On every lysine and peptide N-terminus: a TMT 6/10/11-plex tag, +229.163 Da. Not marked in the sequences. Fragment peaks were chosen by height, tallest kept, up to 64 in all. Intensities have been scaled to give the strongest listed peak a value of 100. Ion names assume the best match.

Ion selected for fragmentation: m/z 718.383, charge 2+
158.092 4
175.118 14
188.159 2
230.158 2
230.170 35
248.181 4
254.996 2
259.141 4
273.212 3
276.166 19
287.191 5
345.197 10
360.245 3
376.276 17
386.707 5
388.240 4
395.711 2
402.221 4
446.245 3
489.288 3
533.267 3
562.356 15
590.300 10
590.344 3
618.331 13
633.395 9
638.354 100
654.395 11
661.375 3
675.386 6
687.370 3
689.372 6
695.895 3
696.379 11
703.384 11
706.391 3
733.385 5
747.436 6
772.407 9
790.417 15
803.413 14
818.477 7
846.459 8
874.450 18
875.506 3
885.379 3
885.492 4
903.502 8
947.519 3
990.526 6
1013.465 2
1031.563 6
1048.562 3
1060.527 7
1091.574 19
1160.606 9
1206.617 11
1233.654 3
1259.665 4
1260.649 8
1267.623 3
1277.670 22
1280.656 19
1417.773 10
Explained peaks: tag ion = 230.170 | y2 = 276.166 | y10 = 1091.574 | b6 = 790.417 | y1 = 175.118 | b5 = 703.384 | b4 = 590.300 | b1 = 345.197 | b6-H2O = 772.407 | b9 = 1160.606 | b7 = 903.502 | y7 = 846.459 | y9 = 990.526 | b8 = 1031.563 | a5 = 675.386 | y6 = 733.385 | b7-H2O = 885.492 | y1-NH3 = 158.092 | y2-NH3 = 259.141 | a7 = 875.506 | b2 = 446.245 | y4 = 533.267
Plausible peptides:
  DTGSISLQETR - 0.99
PTMs: only the fixed ones; Molecular formula: C56[13C]4H103N16[15N]O23; Calculated monoisotopic mass: 1434.7517 Da; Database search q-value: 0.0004; From protein: non-specific serine/threonine protein kinase (SLK, A0A8C0P9J7); Location: 783-793; Precursor neutral mass: 1434.751 Da; Order not fixed by the main ion series: G3-S4

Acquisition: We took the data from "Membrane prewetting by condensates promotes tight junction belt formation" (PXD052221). Species: Canis lupus familiaris. The sample: strain: MDCK-II. The proteins had been digested by trypsin. Acquisition instrument: Orbitrap Fusion Lumos.